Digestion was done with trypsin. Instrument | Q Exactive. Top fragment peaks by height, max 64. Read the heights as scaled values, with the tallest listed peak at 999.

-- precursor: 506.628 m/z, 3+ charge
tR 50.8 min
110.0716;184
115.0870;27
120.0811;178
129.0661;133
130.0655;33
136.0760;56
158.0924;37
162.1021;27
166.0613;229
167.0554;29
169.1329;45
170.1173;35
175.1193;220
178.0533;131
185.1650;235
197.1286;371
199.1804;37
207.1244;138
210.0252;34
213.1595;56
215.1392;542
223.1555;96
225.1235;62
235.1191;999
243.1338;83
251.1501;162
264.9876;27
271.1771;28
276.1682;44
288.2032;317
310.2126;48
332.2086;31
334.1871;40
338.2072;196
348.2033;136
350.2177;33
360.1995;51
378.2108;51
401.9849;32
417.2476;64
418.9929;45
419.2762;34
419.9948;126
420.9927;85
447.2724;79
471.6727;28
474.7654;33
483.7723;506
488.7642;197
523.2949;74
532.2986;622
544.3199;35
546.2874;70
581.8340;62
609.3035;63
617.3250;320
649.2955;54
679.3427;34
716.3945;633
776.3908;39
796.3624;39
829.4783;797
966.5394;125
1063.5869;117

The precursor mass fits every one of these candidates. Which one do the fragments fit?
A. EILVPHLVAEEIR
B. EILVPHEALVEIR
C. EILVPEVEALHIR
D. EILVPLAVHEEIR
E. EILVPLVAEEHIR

The answer is EILVPHLVAEEIR, option A. Counting the matched b and y ions gives 13 for A, 10 for B, 8 for C, 10 for D and 8 for E.

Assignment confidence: 99%
Ions assigned: 175.1193 (y_1), 288.2032 (y_2), 417.2476 (y_3), 546.2874 (y_4), 617.3250 (y_5), 716.3945 (y_6), 829.4783 (y_7), 966.5394 (y_8), 483.7723 (y_8++), 1063.5869 (y_9), 532.2986 (y_9++), 581.8340 (y_10++), 243.1338 (b_2), 158.0924 (y_1-NH3), 271.1771 (y_2-NH3), 474.7654 (y_8-H2O++), 523.2949 (y_9-H2O++), 225.1235 (b_2-H2O), 338.2072 (b_3-H2O), 215.1392 (a_2), 169.1329 (VP-CO internal), 185.1650 (LV-CO internal), 197.1286 (VP internal), 207.1244 (PH-CO internal), 213.1595 (LV internal), 223.1555 (HL-CO internal), 235.1191 (PH internal), 251.1501 (HL internal), 310.2126 (LVP internal), 334.1871 (VPH internal), 348.2033 (PHL internal), 350.2177 (HLV internal), 447.2724 (LVPH internal), 110.0716 (imm H)